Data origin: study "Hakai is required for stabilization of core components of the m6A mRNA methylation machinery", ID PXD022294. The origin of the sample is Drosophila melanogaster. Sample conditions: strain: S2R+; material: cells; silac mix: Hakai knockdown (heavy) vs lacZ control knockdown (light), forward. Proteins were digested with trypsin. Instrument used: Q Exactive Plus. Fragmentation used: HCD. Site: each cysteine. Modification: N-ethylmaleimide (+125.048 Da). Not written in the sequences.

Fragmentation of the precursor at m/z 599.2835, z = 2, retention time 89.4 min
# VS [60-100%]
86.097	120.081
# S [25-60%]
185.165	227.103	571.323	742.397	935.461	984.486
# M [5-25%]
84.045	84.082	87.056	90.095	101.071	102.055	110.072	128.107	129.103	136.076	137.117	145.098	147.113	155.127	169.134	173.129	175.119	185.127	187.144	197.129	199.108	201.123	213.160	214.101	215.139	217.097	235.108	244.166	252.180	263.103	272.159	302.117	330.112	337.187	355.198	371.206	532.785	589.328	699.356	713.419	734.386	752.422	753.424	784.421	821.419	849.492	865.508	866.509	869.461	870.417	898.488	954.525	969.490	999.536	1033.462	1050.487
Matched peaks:
mz,ion
185.127,y1 +R[Label:13C(6)15N(4)]
371.206,y2 +W
571.323,y4 +SI
734.386,y5 +Y
821.419,y6 +S
935.461,y7 +N
1050.487,y8 +D
263.103,b2 +FD
1033.462,y8-NH3
235.108,a2
86.097,imm L/I
87.056,imm N
120.081,imm F
136.076,imm Y
Peptide call: FDNSYSIWR[Label:13C(6)15N(4)]
Chance of being right: 0.99
Modifications: a heavy SILAC label on R9; Elemental formula: C49[13C]6H74N10[15N]4O16; Mass error: +2.9 ppm; Backbone bonds with an ion: 7 of 8; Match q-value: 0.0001; Taxon: Drosophila melanogaster; Residues whose order the peaks leave open: S6-I7